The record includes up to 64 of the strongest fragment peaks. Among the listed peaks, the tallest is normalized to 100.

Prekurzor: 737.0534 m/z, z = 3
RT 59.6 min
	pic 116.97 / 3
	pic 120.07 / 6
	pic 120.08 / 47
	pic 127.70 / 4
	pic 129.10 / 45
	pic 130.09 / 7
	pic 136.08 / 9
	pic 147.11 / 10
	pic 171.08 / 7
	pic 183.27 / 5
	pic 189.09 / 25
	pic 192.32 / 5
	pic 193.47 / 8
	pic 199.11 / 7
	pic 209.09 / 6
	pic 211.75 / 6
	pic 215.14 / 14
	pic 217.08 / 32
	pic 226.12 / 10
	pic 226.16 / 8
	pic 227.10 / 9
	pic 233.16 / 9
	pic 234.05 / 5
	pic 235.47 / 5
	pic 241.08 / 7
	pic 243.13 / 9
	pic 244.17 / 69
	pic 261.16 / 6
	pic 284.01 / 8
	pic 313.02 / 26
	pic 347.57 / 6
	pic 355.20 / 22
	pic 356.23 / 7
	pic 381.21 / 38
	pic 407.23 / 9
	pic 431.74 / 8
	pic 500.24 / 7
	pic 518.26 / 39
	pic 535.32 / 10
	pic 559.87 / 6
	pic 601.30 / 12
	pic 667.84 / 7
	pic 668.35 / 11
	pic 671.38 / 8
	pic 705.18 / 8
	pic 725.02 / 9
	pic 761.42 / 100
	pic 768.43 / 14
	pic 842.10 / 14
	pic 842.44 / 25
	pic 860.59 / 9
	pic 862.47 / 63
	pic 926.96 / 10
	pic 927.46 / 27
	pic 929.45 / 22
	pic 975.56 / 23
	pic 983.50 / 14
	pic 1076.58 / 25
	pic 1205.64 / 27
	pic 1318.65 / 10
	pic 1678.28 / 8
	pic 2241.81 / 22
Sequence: NKIEEFLEETLTPEKYPK as its M+1 isotope [90%]
Intensity explained: 62%
Bond coverage: 10 of 17
From protein: Chloride intracellular channel protein 5 (CLIC5, Q9NZA1)
Species: Homo sapiens
Marked peaks:
761.42,y6
244.17,y2
862.47,y7
120.08,immonium F
129.10,y1-18
518.26,int(PEKY)
381.21,y6(2+)
927.46,y15(2+) isotope
1205.64,y10
355.20,int(PEK)
983.50,y16(2+)
215.14,int(TL)
926.96,y15(2+)
147.11,y1
535.32,y4
226.12,b2-17
233.16,int(FL-28)
407.23,y3
243.13,int(IE)
227.10,int(PE)
136.08,immonium Y
226.16,y2-18
431.74,y7(2+)
667.84,y11(2+)
356.23,b3
199.11,int(TP)
130.09,y1-17
261.16,int(FL)
209.09,int(PE-18)

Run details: Organism(s): Homo sapiens. Fragmentation | HCD.